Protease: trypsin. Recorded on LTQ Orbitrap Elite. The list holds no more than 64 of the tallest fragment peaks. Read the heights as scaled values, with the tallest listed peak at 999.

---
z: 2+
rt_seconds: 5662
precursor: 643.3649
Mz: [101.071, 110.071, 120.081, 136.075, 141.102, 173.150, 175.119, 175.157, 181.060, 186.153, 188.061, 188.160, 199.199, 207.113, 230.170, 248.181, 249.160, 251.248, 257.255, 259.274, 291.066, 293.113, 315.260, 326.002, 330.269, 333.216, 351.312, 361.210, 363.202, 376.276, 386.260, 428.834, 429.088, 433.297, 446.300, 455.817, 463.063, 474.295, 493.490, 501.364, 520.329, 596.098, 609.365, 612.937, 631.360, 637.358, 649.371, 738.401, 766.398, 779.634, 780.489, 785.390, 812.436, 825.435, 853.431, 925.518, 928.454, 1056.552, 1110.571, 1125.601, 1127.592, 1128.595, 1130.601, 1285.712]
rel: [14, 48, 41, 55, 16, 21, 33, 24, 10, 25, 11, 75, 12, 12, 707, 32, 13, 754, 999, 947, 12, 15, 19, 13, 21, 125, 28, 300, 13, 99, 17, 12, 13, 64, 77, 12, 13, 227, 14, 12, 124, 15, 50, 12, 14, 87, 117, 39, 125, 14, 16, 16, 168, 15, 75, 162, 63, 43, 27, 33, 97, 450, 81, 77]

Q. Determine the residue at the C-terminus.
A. That is lysine (K).

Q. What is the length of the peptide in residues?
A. 7 residues long.

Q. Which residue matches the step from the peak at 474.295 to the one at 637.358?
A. Observed difference: 163.063. Matching residue: tyrosine (Y). Residue mass: 163.063.

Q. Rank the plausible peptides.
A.
1. [TMT6plex]-MLYESGK[TMT6plex]: 99%

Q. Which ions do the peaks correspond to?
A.
230.170: whole tag
361.210: b1+
474.295: b2+
812.436: y5+
925.518: y6+
333.216: a1+
766.398: b4+
520.329: y3+
649.371: y4+
376.276: y1+
637.358: b3+
446.300: a2+
853.431: b5+
433.297: y2+
136.075: imm(Y)
609.365: a3+
738.401: a4+
825.435: a5+
631.360: y4-H2O+

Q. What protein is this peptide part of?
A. S-methyl-5'-thioadenosine phosphorylase (MGAL_10B008149, A0A8B6EJH7), residues 146 to 152.

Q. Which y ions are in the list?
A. y1, y2, y3, y4, y5 and y6.

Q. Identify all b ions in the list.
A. b1, b2, b3, b4 and b5.